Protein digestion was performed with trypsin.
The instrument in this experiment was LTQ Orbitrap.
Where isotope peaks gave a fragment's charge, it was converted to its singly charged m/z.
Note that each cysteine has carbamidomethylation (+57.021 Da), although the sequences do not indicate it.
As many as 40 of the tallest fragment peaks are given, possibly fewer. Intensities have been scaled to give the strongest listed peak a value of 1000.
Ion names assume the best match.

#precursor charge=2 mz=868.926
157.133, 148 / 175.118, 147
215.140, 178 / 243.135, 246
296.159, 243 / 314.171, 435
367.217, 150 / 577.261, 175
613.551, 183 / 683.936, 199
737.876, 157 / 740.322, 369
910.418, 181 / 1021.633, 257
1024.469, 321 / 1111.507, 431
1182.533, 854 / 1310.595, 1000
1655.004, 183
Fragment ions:
y1+ 175.118
y5+ 577.261
y6+ 740.322
y8+ 910.418
y9+ 1024.469
y10+ 1111.507
y11+ 1182.533
y12+ 1310.595
b2+ 243.135
b3+ 314.171
b3-H2O+ 296.159
a2+ 215.140
Proposed sequence: ELAIQASNGIYSAEDR, probability 0.99
PTMs: none; Calculated monoisotopic mass: 1735.8377 Da; Matched intensity: 78%; Cleavages seen: 10 of 15; From protein: Flagellin (TDE_1475, Q73MN3); Species: Treponema denticola; Observed mass: 1735.837 Da; Stretches of unproven order: E1-L2, G9-I10, S12-D15